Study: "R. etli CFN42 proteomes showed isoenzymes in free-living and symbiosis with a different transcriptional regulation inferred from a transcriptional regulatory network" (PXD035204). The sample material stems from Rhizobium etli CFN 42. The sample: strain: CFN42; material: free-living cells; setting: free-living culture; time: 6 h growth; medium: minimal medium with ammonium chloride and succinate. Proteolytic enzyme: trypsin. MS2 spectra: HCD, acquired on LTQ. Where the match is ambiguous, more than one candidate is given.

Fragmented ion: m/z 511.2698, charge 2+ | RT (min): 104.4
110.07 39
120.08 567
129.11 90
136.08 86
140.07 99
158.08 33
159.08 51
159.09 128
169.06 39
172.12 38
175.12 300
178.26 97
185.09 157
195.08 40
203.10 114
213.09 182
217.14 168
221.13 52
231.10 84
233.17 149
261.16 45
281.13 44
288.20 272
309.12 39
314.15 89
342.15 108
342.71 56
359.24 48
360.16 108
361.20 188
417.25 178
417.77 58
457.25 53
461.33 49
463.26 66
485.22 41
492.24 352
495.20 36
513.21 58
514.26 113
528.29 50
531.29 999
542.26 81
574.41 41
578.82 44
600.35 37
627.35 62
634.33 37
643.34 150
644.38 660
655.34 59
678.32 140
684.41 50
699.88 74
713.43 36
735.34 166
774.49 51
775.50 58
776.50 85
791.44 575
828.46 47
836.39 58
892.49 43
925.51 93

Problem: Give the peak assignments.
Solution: y_1 +R at 175.12 | y_2 +L at 288.20 | y_3 +E at 417.25 | y_4 +N at 531.29 | y_5 +L at 644.38 | y_6 +F at 791.44 | y_7 +T at 892.49 | b_2 +ET at 231.10 | y_4-NH3 at 514.26 | y_5-NH3 at 627.35 | b_2-H2O at 213.09 | b_3-H2O at 360.16 | a_2 at 203.10 | internal FL-CO at 233.17 | internal FL at 261.16 | F immonium at 120.08

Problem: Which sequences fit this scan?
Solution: ETFLNELR (99%)

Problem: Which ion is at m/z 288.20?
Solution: It is y_2 at m/z 288.20: the last 2 residues (LR), charge 1+.

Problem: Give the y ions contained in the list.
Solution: y1, y2, y3, y4, y5, y6 and y7.

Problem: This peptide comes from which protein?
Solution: Carbamoyltransferase protein (RHE_PD00268, Q8KIP0), residues 644 to 651.